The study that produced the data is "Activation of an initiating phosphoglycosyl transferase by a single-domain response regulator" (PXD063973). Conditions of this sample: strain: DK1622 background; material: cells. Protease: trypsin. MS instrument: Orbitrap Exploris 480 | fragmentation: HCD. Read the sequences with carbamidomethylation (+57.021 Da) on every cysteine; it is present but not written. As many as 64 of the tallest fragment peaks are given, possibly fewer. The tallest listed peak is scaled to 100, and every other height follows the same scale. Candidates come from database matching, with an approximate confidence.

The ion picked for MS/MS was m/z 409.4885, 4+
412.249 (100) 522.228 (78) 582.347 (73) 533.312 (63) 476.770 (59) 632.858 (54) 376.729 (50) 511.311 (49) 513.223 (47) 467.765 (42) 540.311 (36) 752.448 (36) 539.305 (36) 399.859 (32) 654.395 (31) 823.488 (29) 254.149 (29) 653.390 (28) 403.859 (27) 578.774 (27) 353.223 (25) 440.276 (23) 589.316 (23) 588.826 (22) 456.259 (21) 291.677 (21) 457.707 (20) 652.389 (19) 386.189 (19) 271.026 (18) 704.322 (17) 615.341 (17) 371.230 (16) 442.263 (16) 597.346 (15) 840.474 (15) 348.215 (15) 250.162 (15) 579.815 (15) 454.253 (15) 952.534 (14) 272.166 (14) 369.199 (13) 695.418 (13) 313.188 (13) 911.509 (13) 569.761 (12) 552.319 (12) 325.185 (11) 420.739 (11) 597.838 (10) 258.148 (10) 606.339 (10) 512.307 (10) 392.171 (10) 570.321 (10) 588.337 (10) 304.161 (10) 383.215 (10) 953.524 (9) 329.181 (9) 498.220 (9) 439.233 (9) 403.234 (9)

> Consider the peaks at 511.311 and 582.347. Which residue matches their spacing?
The gap is 71.036, which matches alanine (A), residue mass 71.037.

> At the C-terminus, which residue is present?
K, lysine.

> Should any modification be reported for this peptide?
None.

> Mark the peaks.
412.249 y8²⁺
582.347 y5
533.312 y10²⁺
476.770 y9²⁺
632.858 y12²⁺
376.729 y7²⁺
511.311 y4
467.765 y9-H2O²⁺
752.448 y7
823.488 y8
254.149 b3-H2O
353.223 b4-H2O
440.276 y3
588.826 y11-NH3²⁺
291.677 y5²⁺
371.230 b4
442.263 b5
597.346 y11²⁺
348.215 y6²⁺
952.534 y9
272.166 b3
313.188 internal AQL
552.319 b6-H2O
570.321 b6
588.337 y11-H2O²⁺

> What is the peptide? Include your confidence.
AISVAQLEAGLAAHRK
Conf.: almost certain

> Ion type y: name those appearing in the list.
y3, y4, y5, y6, y7, y8, y9, y10, y11 and y12.

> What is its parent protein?
General secretion protein E N-terminal domain protein (MXAN_6863, Q1CX93), residues 15 to 30.